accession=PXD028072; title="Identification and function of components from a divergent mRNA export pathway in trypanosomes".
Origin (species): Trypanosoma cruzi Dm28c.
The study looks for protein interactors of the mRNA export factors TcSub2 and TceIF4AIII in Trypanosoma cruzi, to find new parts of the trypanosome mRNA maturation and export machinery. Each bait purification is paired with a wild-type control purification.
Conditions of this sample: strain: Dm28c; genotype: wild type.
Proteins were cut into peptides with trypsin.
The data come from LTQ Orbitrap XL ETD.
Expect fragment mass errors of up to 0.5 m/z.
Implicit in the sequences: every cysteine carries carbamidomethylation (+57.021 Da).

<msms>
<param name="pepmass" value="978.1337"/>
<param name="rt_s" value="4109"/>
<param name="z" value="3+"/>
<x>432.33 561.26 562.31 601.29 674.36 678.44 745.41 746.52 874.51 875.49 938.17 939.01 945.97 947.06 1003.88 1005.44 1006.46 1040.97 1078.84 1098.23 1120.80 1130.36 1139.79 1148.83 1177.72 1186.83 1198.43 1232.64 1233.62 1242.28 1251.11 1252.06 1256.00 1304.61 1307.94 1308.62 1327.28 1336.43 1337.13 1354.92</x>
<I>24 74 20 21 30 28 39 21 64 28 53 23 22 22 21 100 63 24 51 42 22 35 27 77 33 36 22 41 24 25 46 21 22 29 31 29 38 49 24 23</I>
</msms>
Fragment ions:
y4	432.33
y5 +E	561.26
y6 +L	674.36
y7 +A	745.41
y8 +E	874.51
y9 +M	1005.44
y11 +NI	1232.64
y22(2+)	1098.23
y23(2+) +T	1148.83
y24(2+) +V	1198.43
b23(2+)	1130.36
b24(2+) +L	1186.83
b25(2+) +E	1251.11
b26(2+) +L	1307.94
b27(2+) +G	1336.43
b24-H2O(2+)	1177.72
b25-H2O(2+)	1242.28
b27-H2O(2+)	1327.28
y5 isotope	562.31
y7 isotope	746.52
y8 isotope	875.49
y9 isotope	1006.46
y11 isotope	1233.62
Sequence: TTTSFVTSDASGSTSQAANIMEALELGSR 0.90
Elemental formula: C120H198N34O49S; Monoisotopic mass: 2931.3768 Da; Precursor mass error: +0.9 ppm; Cleavages seen: 12 of 28; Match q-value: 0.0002; Taxon: Trypanosoma cruzi